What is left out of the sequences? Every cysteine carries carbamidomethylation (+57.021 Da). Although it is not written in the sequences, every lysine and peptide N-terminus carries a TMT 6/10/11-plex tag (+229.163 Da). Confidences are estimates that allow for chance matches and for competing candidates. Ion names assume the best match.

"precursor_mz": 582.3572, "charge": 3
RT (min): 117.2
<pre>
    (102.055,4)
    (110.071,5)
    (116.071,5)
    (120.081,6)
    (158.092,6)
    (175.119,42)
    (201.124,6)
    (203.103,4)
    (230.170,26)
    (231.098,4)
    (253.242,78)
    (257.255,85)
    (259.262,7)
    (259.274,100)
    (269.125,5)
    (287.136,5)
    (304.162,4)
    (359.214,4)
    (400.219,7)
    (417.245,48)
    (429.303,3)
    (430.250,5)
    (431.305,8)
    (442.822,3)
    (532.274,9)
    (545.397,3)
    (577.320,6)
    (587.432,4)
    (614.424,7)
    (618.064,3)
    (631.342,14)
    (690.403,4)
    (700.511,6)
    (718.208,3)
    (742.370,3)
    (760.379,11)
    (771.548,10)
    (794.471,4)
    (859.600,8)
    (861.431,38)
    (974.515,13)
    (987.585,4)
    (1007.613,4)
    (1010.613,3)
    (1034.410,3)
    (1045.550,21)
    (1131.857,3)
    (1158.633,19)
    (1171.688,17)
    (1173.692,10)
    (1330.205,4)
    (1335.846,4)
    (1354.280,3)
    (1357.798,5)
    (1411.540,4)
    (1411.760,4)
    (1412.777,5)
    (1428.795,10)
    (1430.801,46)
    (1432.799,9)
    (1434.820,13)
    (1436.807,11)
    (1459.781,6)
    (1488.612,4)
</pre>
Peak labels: 175.119 is y(1) +R, 304.162 is y(2) +E, 417.245 is y(3) +L, 532.274 is y(4) +D, 631.342 is y(5) +V, 760.379 is y(6) +E, 861.431 is y(7) +T, 974.515 is y(8) +I, 1045.550 is y(9) +A, 1158.633 is y(10) +L, 587.432 is b(1) +K, 700.511 is b(2) +L, 771.548 is b(3) +A, 442.822 is b(4) 2+ +I, 158.092 is y(1)-NH3, 287.136 is y(2)-NH3, 400.219 is y(3)-NH3, 742.370 is y(6)-H2O, 102.055 is immonium E, 230.170 is intact tag
ID: KLAITEVDLER - 99%
PTMs: only the fixed ones
Calculated monoisotopic mass: 1744.0500 Da
Intensity explained: 35%
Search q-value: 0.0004
Measured neutral mass: 1744.050 Da
Order taken from the database: none

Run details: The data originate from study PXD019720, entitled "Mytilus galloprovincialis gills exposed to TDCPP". Organism: Mytilus galloprovincialis. Conditions of this sample: run type: fraction series; material: gills; mixed conditions: control, solvent control (acetone) and TDCPP 10 µg/L at 7 and 28 days; extract: high pH reversed-phase peptide fraction; fraction: fraction 5. For digestion, trypsin was used. Mass spectrometer: LTQ Orbitrap Elite.